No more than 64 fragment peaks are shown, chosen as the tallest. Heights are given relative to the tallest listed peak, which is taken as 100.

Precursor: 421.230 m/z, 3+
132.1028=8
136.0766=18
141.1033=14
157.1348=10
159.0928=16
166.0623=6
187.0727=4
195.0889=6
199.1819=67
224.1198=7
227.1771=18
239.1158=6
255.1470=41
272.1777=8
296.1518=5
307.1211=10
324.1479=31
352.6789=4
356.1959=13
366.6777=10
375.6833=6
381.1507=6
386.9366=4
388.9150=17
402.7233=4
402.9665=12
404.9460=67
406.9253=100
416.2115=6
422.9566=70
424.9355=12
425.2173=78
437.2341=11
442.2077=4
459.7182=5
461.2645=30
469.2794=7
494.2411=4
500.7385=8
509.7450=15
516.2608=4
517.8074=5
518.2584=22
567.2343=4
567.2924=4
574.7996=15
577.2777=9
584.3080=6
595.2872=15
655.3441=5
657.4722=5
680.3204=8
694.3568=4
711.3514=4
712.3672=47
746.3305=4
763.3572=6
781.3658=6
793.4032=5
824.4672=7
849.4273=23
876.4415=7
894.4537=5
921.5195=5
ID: LLWHGADITHV [99%]
Chemical formula: C59H88N16O15
Monoisotopic mass: 1260.6615 Da
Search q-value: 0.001
Protein's organism: Homo sapiens
Observed mass: 1260.668 Da
Assigned peaks: 255.1470 (y2); 356.1959 (y3); 469.2794 (y4); 584.3080 (y5); 655.3441 (y6); 712.3672 (y7); 849.4273 (y8); 425.2173 (y8^2); 518.2584 (y9^2); 574.7996 (y10^2); 227.1771 (b2); 793.4032 (b7); 694.3568 (y7-18); 416.2115 (y8-18^2); 199.1819 (a2); 437.2341 (int LWH); 159.0928 (Imm-W)

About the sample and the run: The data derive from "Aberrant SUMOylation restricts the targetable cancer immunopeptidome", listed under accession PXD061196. Biological source: Homo sapiens. Enzyme: none (no digestion step). Recorded with HCD fragmentation (instrument: Q Exactive).